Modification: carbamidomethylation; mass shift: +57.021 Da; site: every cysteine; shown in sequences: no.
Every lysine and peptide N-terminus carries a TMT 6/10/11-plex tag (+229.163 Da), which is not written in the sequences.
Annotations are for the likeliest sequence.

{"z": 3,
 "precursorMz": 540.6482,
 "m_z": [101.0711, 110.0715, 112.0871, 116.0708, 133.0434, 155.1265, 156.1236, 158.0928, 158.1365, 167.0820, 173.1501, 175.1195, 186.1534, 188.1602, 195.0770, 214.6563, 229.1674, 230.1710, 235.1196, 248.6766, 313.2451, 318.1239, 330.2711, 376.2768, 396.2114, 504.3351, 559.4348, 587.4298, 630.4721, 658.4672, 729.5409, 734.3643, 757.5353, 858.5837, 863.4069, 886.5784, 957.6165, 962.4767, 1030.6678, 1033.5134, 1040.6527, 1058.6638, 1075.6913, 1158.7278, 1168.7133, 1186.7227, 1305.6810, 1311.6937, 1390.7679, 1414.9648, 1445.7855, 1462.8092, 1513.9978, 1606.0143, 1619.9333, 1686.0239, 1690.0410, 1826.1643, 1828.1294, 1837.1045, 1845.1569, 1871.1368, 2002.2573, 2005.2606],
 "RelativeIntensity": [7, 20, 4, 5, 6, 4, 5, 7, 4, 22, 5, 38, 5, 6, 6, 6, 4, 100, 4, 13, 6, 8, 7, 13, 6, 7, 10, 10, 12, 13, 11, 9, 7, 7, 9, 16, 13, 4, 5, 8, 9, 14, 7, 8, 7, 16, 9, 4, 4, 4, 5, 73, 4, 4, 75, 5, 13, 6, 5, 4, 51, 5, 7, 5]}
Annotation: 175.1195 is y(1); 734.3643 is y(6); 863.4069 is y(7); 962.4767 is y(8); 1033.5134 is y(9); 587.4298 is b(1); 658.4672 is b(2); 757.5353 is b(3); 886.5784 is b(4); 957.6165 is b(5); 1058.6638 is b(6); 1186.7227 is b(7); 158.0928 is y(1)-NH3; 318.1239 is y(2)-NH3; 1040.6527 is b(6)-H2O; 1168.7133 is b(7)-H2O; 559.4348 is a(1); 630.4721 is a(2); 729.5409 is a(3); 858.5837 is a(4); 1030.6678 is a(6); 1158.7278 is a(7); 1619.9333 is p; 101.0711 is immonium Q; 112.0871 is immonium R-NH3; 133.0434 is immonium C(cam); 230.1710 is intact tag
Interpretation: KAVEATQVCR
Match confidence: 99%
Modifications: only the fixed ones
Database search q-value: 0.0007
Taxon: Homo sapiens
Precursor neutral mass: 1618.923 Da

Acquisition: Sample species: Homo sapiens. Recorded for this sample: strain: iPSC line with NKX2-1 GFP and SFTPC tdTomato reporters; material: iPSC-derived alveolar epithelial type 2 cells; genotype: doxycycline-inducible KRAS G12D in AAVS1; extract: whole proteome; tmt mix: doxycycline vs vehicle. The proteins were cleaved with trypsin. Source instrument: Q Exactive HF-X. Peaks come from MaxQuant's processed lists, in which most multiply charged fragments are given as 1+.